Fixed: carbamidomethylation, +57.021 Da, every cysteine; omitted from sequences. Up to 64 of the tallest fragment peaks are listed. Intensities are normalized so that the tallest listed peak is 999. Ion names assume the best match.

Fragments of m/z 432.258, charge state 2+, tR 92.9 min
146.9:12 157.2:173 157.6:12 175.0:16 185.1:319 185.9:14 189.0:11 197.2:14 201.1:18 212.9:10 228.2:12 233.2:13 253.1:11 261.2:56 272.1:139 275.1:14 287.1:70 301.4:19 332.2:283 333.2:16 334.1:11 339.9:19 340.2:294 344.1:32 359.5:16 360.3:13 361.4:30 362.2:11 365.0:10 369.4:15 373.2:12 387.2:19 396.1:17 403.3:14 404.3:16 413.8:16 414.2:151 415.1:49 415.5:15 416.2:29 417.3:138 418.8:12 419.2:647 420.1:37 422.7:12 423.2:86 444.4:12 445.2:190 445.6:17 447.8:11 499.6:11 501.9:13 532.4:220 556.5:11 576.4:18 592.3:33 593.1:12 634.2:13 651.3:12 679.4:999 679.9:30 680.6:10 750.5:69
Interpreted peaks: [(157.2, "a2+ or y1-H2O+"), (185.1, "b2+"), (272.1, "y2+"), (332.2, "b3+"), (340.2, "y5++"), (417.3, "a4+"), (419.2, "y3+"), (420.1, "y3+ 13C"), (423.2, "parent-H2O++"), (445.2, "b4+"), (532.4, "y4+"), (592.3, "b5+"), (593.1, "b5+ 13C"), (679.4, "y5+"), (750.5, "y6+")]
Peptide candidates:
- LAFLFPR (0.99)
Elemental formula: C44H66N10O8; Theoretical neutral mass: 862.5065 Da; Cleavages seen: 5 of 6; Protein match: Aminoglycoside phosphotransferase domain-containing protein (AB1Y20_017221, A0AB34IB15); Protein positions: 45-51; Precursor neutral mass: 862.501 Da; Residues whose order the peaks leave open: P6-R7

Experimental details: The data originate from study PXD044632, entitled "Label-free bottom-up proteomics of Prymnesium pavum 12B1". Species sampled: Prymnesium parvum. Conditions of this sample: strain: 12B1; material: lyophilized cell pellet; extract: tryptic peptides (urea/SDS lysate). Proteins were digested with trypsin. Instrument: Orbitrap Fusion (fragmentation by CID). MS2 resolution: low (0.5 m/z tolerance).